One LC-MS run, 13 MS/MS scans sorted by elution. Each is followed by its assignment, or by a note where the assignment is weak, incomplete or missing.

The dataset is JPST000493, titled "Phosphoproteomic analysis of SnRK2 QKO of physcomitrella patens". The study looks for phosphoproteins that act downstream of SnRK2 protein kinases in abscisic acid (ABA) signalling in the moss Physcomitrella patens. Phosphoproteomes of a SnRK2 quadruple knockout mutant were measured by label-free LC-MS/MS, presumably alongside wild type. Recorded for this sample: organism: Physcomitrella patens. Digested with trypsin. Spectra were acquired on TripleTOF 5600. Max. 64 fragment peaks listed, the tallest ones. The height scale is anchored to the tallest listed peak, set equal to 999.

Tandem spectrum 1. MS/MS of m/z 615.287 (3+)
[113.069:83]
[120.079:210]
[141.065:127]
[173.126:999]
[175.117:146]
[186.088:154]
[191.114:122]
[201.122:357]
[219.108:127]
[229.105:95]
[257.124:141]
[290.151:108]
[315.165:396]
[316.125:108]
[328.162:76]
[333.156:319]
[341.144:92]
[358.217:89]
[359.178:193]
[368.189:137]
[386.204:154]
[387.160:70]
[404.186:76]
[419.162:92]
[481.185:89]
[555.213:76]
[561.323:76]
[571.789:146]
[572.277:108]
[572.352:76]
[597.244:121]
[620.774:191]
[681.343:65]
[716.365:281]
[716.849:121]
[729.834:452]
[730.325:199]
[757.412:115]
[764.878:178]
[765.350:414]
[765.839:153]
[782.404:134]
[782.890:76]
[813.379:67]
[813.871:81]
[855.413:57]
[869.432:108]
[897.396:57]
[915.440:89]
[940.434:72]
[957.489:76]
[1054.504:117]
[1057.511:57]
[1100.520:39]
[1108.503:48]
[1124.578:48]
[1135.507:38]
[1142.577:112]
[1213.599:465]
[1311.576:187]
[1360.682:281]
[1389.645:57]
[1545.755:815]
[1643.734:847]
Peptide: SINAFAANAEQS[Phospho]ATGRR, probability 0.60 or SINAFAANAEQSAT[Phospho]GRR, probability 0.35
Fragment annotation (best match):
ion	m/z
a2	173.13
y15	1643.73
y15-98	1545.76
y12-98	1213.60
y13^2+	729.83
y14^2+	765.35
b3	315.17
b2	201.12
internal NAF	333.16
y13-98	1360.68
y14-98^2+	716.37
imm. F	120.08
y11^2+	620.77
y12	1311.58
b4	386.20
internal NA	186.09
y1	175.12
y11-98^2+	571.79
internal AAN	257.12
b4-18	368.19
y7-98	757.41
y11-98	1142.58
internal AFA	290.15
internal AANA	328.16
y9-98	957.49
b11-17	1100.52

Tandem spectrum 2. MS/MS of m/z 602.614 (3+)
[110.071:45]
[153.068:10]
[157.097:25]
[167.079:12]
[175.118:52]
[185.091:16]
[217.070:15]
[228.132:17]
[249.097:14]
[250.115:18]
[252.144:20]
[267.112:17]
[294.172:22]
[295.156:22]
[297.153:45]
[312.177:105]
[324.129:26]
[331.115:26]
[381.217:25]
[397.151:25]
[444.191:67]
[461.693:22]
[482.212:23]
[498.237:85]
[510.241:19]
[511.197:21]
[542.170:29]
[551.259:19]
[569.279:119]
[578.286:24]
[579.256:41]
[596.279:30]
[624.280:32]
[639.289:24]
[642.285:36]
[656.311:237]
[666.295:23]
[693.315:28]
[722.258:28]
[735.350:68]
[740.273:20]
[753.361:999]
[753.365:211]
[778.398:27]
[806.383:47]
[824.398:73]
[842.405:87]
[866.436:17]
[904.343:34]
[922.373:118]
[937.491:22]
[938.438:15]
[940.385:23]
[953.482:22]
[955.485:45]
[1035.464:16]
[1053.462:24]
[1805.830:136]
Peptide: LNS[Phospho]M[Oxidation]PTLSIPSAGEHR, probability 0.95
Matched intensity: 51%
Fragment annotation:
ion	m/z
y6	656.31
y7	753.37
prec	1805.83
y5	569.28
b8-18	922.37
y2	312.18
b8-98	842.41
y4	498.24
y7-18	735.35
b4-98	444.19
y1	175.12
imm. H	110.07
b9-98	955.49
b3-98	297.15
b6-98	642.29
b4	542.17
b6-18	722.26
internal GEH	324.13
internal PS-28	157.10
y6-17	639.29
b9	1053.46
b8	940.39
y2-17	295.16
y9	953.48
b6	740.27
y5-18	551.26
b2	228.13
y8	866.44
b9-18	1035.46
internal PS	185.09

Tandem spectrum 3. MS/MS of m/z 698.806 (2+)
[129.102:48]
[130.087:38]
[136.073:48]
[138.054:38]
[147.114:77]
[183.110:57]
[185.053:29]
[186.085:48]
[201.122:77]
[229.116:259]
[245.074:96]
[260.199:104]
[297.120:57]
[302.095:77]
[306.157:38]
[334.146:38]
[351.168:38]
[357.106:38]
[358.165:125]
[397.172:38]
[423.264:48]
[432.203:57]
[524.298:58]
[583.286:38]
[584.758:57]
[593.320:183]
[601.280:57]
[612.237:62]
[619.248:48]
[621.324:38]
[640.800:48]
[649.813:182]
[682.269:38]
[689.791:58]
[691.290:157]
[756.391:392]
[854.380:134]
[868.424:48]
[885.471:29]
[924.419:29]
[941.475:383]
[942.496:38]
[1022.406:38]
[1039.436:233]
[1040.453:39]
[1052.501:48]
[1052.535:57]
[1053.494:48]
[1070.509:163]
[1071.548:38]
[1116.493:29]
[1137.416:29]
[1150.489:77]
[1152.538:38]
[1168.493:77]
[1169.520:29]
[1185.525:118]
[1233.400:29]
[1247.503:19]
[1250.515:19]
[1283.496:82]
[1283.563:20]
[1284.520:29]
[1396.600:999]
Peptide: LDEGQYS[Phospho]TYIK, probability 0.85 or LDEGQYST[Phospho]YIK, probability 0.15
Matched intensity: 55%
Fragment annotation (best match):
ion	m/z
y6-98	756.39
y8-98	941.48
b2	229.12
y8	1039.44
y5-98	593.32
prec-98^2+	649.81
y9-98	1070.51
y6	854.38
b3	358.17
y10-98	1185.53
y2	260.20
y10	1283.50
y9-18	1150.49
y9	1168.49
y1	147.11
a2	201.12
y4	524.30
prec-18^2+	689.79
y9^2+	584.76
y3	423.26
y1-18	129.10
imm. Y	136.07
b4-18	397.17
b10-98	1152.54
y1-17	130.09
y8-17	1022.41
b9	1137.42
b10	1250.52

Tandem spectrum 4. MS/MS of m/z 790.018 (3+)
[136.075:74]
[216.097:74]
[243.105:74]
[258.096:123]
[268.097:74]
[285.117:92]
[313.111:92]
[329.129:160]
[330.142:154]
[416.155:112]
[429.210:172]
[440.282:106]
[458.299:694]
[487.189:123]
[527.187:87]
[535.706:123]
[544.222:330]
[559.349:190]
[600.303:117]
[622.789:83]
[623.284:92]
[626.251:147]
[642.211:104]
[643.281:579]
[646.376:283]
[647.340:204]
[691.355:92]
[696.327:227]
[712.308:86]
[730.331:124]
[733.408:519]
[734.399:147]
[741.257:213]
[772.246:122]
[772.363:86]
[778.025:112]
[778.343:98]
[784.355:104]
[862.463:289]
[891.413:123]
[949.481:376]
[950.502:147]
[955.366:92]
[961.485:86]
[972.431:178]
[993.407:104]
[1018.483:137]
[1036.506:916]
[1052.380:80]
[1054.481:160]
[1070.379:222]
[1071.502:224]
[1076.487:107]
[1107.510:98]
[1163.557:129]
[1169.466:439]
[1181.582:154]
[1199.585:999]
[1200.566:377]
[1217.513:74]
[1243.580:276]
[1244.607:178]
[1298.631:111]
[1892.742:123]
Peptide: SQS[Phospho]MGAVSNQVYSSESSTPTLK, probability 0.70 or S[Phospho]QSMGAVSNQVYSSESSTPTLK, probability 0.25
Fragment annotation (best match):
ion	m/z
y11	1199.59
y10	1036.51
y4	458.30
b7-98	643.28
y7	733.41
b11	1169.47
y9	949.48
b6-98	544.22
y8	862.46
y6	646.38
b11-98	1071.50
b10	1070.38
b7	741.26
y5	559.35
b10-98	972.43
internal VSNQ	429.21
y11-18	1181.58
internal SNQ	330.14
b8-98	730.33
b18-18	1892.74
y11^2+	600.30
b4-98	416.16
y12	1298.63
y4-18	440.28
prec-17^3+	784.36
b3-98	285.12
b10-18	1052.38
imm. Y	136.08
b2	216.10

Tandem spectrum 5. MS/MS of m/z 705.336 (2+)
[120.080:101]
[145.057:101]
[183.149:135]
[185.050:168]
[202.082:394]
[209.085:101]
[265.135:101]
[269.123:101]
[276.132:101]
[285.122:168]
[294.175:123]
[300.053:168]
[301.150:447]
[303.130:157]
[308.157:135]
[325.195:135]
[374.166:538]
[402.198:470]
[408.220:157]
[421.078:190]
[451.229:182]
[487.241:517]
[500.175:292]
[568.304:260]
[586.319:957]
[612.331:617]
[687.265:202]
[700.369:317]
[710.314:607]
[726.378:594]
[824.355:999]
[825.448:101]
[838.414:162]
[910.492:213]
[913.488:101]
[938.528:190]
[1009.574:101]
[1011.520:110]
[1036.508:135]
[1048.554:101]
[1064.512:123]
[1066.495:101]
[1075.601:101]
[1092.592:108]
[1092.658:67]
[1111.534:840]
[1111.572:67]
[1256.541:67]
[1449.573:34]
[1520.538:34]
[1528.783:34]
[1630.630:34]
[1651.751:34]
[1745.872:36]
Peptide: SSQALVNPITVS[Phospho]N, probability 0.99
Matched intensity: 61%
Fragment annotation:
ion	m/z
y7	824.36
b6	586.32
y6-98	612.33
y6	710.31
y7-98	726.38
b4	374.17
y4-98	402.20
y3-98	301.15
y2-98	202.08
b7	700.37
y4	500.18
b6-18	568.30
b9	910.49
y9-98	938.53
b3-18	285.12
b3	303.13
y9	1036.51
y8-98	825.45
y10-98	1009.57

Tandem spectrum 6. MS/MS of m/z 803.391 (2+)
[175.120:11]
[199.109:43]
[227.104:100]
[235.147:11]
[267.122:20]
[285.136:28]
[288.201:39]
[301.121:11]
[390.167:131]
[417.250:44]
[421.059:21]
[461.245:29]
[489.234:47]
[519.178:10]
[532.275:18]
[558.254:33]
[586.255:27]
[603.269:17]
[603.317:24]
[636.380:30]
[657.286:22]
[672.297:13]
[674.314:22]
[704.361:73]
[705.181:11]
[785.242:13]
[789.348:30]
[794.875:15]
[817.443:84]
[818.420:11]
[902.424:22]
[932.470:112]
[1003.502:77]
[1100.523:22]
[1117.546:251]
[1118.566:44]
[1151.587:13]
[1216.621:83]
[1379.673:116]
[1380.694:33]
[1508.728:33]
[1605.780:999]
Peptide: AHS[Phospho]LGSRLSEAELR, probability 0.45 or AHSLGS[Phospho]RLSEAELR, probability 0.40
Fragment annotation (best match):
ion	m/z
prec	1605.78
y12-18	1379.67
y7	817.44
y6	704.36
y3	417.25
y2	288.20
b7	789.35
b11-18^2+	586.26
b8	902.42
prec-17^2+	794.88
y1	175.12

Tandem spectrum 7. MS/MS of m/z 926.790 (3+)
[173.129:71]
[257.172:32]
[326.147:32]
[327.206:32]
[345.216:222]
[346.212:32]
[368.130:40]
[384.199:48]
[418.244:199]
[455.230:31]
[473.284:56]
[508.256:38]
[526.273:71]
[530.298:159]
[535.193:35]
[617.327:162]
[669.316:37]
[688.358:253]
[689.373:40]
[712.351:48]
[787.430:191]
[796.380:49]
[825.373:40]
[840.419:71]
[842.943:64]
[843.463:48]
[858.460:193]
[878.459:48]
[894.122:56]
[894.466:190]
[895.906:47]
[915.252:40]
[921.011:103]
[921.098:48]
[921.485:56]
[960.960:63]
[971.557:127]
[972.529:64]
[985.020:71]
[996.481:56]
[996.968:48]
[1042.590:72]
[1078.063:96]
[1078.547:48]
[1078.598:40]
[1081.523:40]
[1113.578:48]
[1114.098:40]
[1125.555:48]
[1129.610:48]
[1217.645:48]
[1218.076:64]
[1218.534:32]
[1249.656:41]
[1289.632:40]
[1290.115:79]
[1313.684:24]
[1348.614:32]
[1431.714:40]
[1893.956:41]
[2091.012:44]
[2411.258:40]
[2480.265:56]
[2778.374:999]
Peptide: TVS[Phospho]GGAAWQRPGVTNSSALAVASGQPTK, probability 0.95
Matched intensity: 68%
Fragment annotation:
ion	m/z
prec	2778.37
y7	688.36
y3	345.22
y9	858.46
y8	787.43
y6	617.33
y5	530.30
y10	971.56
y19^2+	921.01
y21^2+	1078.06
y11	1042.59
a2	173.13
y20^2+	985.02
y18^2+	842.94
b19^2+	960.96
prec-98^3+	894.12
b20^2+	996.48
y26-98	2480.27
b8-98	712.35
y22^2+	1113.58
prec-17^3+	921.10
y12	1129.61
b18-17^2+	895.91
b21	2091.01
b13-98	1249.66
b20-98	1893.96
b16^2+	825.37
b22^2+	1081.52
y26^2+	1289.63
y25	2411.26
b6-18	535.19
y3-18	327.21
b6-98	455.23
y14-17	1313.68

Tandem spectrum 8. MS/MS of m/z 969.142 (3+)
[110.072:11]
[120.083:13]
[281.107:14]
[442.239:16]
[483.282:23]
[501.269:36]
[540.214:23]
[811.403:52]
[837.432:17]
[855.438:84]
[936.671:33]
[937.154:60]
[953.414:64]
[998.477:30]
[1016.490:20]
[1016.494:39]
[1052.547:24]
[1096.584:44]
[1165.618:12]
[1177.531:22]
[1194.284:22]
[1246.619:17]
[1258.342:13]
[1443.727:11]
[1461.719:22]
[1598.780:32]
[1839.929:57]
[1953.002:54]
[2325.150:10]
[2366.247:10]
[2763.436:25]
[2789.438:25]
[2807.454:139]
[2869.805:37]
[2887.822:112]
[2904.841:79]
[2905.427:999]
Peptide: KGSPLPSSYTLDSQHIQIPTSQPTS[Phospho]R, probability 0.60 or KGSPLPSSYTLDSQHIQIPTSQPT[Phospho]SR, probability 0.25
Fragment annotation (best match):
ion	m/z
y8-98	855.44
y8	953.41
b17	1839.93
b18	1953.00
y10-98	1096.58
b15	1598.78
y4	540.21
y10-17	1177.53
b14	1461.72
b12	1246.62
y4-98	442.24
b14-18	1443.73
imm. H	110.07
y21-98	2325.15

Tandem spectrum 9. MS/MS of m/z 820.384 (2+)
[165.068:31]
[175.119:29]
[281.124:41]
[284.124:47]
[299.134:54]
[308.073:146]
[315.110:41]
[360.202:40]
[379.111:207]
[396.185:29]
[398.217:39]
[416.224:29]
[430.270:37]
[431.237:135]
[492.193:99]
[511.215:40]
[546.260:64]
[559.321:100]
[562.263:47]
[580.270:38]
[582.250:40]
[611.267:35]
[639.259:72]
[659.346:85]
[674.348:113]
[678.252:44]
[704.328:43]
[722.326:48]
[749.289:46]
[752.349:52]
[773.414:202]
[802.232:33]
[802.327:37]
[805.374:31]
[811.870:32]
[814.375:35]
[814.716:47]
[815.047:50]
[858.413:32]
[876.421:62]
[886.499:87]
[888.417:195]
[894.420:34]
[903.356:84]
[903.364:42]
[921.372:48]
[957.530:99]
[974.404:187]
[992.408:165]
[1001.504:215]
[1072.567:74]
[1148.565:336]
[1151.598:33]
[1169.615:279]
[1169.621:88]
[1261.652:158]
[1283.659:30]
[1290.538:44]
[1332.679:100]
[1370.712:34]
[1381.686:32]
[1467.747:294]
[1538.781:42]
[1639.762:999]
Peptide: M[Oxidation]C[Carbamidomethyl]ALFINDLDAGAGR, probability 0.99
Matched intensity: 50%
Fragment annotation:
ion	m/z
prec	1639.76
y11	1148.57
y10	1001.50
b3	379.11
y9	888.42
y12	1261.65
b2	308.07
y5	431.24
y13	1332.68
b4	492.19
y7	659.35
b5	639.26
y6	546.26
b6	752.35
b3-64	315.11
y4	360.20
a5	611.27
prec-17^2+	811.87
y1	175.12

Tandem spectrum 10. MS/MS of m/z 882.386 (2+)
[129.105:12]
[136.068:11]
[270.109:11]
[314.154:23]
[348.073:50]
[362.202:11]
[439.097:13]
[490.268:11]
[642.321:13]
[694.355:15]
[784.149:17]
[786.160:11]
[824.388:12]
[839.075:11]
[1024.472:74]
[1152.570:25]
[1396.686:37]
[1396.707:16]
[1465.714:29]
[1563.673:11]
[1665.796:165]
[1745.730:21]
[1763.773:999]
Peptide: AES[Phospho]PFKGGSEGFQNTK, probability 0.90
Matched intensity: 77%
Fragment annotation:
ion	m/z
prec	1763.77
y10	1024.47
y13	1396.69
y14-98	1465.71
y11	1152.57
y6	694.36
b6-98	642.32
y14	1563.67
b3-98	270.11
y3	362.20
y4	490.27

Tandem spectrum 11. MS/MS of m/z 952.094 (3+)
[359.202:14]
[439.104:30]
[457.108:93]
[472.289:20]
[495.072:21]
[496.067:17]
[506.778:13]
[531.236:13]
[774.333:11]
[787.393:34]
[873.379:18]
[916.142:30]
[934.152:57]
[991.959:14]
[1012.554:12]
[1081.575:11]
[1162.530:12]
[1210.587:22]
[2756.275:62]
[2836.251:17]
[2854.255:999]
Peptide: KSEADNEVNETTEVES[Phospho]PKGEEISPR, probability 0.85
Matched intensity: 78%
Fragment annotation:
ion	m/z
prec	2854.26
y7	787.39
y11-98	1210.59
y4	472.29
b8	873.38
y3	359.20
b5	531.24
y9^2+	506.78
y9	1012.55
y20^2+	1162.53
y10-98	1081.58
b7	774.33

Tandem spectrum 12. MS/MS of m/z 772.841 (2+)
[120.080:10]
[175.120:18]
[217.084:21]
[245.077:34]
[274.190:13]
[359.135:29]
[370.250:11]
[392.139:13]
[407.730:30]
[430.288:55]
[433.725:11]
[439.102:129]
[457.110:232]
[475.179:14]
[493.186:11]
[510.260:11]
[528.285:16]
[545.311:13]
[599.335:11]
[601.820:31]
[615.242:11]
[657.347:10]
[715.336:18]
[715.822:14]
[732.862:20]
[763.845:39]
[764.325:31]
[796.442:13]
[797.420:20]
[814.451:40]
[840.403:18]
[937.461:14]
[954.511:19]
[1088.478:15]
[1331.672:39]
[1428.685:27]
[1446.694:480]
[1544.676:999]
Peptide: DEFTAS[Phospho]PTADVRR, probability 0.95
Matched intensity: 59%
Fragment annotation:
ion	m/z
prec	1544.68
y3	430.29
y7	814.45
prec-18^2+	763.85
y12-98	1331.67
b2	245.08
prec-17^2+	764.33
y11-98^2+	601.82
y7^2+	407.73
a2	217.08
y7-17	797.42
y9-98	954.51
y12^2+	715.34
y1	175.12
y4-17	528.29
b4-18	475.18
b3	392.14
y4	545.31
y7-18	796.44
b4	493.19
y5-17	599.34
imm. F	120.08

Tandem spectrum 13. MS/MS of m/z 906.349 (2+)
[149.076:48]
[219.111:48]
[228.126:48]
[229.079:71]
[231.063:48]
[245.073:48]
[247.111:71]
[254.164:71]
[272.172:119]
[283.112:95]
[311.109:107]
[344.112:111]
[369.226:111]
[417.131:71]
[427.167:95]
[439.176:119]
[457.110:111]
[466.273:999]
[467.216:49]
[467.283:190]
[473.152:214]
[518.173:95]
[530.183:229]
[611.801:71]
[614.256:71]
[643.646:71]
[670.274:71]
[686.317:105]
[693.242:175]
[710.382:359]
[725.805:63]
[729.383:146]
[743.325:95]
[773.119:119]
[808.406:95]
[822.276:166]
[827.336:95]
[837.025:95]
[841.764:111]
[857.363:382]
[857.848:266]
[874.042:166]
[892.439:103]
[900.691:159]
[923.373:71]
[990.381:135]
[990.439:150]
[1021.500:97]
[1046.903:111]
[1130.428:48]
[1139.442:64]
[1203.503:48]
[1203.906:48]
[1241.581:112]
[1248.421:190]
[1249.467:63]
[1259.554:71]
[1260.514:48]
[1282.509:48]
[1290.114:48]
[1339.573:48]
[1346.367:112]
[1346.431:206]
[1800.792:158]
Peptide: [Acetyl]-ADDEGYEYGHS[Phospho]PPPR, probability 0.99
Matched intensity: 50%
Fragment annotation:
ion	m/z
y4	466.27
prec-98^2+	857.36
b5	530.18
b4	473.15
b11	1346.43
b11-98	1248.42
b6	693.24
b7	822.28
y8	990.44
y7-98	729.38
y2	272.17
y11-98	1241.58
b3	344.11
y3	369.23
y8-98	892.44
y9-98	1021.50
y13-98^2+	743.33
b2	229.08
y2-18	254.16
y11^2+	670.27
y12-18^2+	725.81
internal DD	231.06
y10	1282.51
y11	1339.57